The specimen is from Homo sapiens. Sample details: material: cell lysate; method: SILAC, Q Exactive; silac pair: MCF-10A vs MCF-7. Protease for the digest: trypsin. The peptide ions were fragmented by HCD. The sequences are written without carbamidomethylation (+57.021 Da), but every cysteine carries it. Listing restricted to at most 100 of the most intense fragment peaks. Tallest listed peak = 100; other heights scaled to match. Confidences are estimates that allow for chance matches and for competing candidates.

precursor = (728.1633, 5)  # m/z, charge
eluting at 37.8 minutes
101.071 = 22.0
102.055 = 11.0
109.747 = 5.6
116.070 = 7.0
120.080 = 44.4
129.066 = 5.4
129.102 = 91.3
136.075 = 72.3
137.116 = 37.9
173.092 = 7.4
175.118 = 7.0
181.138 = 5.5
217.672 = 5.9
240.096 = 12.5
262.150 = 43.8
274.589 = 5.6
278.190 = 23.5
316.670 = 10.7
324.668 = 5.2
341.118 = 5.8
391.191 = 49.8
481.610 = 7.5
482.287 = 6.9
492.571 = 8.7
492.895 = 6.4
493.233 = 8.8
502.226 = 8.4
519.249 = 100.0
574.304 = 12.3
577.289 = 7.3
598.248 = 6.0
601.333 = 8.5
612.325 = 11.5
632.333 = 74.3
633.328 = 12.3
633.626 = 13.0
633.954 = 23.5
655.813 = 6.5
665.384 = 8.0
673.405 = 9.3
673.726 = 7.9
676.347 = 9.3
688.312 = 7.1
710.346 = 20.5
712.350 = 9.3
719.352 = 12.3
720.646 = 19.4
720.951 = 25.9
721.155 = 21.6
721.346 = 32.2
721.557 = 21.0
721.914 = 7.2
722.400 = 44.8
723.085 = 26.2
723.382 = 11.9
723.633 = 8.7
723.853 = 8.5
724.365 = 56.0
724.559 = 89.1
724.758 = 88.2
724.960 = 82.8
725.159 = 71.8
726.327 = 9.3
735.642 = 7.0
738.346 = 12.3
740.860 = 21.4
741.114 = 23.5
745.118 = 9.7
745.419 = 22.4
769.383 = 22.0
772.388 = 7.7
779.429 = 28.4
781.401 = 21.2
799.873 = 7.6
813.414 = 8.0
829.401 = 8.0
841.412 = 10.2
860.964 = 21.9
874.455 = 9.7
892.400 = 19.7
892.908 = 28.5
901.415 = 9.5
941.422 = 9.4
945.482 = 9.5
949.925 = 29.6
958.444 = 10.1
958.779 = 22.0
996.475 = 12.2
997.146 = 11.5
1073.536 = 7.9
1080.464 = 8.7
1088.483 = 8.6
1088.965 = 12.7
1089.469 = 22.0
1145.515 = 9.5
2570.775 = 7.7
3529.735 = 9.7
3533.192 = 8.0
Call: QQEEKIEKMRAEDGENYDIKKQAEILQESR with an M+1 precursor
Confidence: highly likely, 90%
PTMs: none
Theoretical neutral mass: 3634.7897 Da
Intensity explained: 56%
Bonds covered: 15 of 29
Protein: Tubulin-specific chaperone A (TBCA, O75347)
Location: 32-61
Taxon: Homo sapiens
Identified fragments: a1 = 101.071; Imm-E = 102.055; Imm-Y = 136.075; y1 = 175.118; b2-NH3 = 240.096; y2 = 262.150; y5 2+ = 316.670; y3 = 391.191; y12 3+ = 481.610; y4-NH3 = 502.226; y4 = 519.249; y14 3+ = 574.304; y10 2+ = 601.333; y15 3+ = 612.325; y5 = 632.333; y11 2+ = 665.384; y12 2+ = 721.914; p-H2O 5+ = 724.365; p-NH3 5+ = 724.559; p-NH3 5+ M+1 = 724.758; p-NH3 5+ M+2 = 724.960; p-NH3 5+ M+3 = 725.159; y6 = 745.419; y13 2+ = 779.429; b13-NH3 2+ = 799.873; y14 2+ = 860.964; y7 = 874.455; b15-H2O 2+ = 892.400; b15-NH3 2+ = 892.908; b15 2+ = 901.415; y8 = 945.482; b16-NH3 2+ = 949.925; b16 2+ = 958.444; b8-NH3 = 996.475; y9 = 1073.536; b18-H2O 2+ = 1088.483; b18-NH3 2+ = 1088.965; b18-NH3 2+ M+1 = 1089.469; b19-NH3 2+ = 1145.515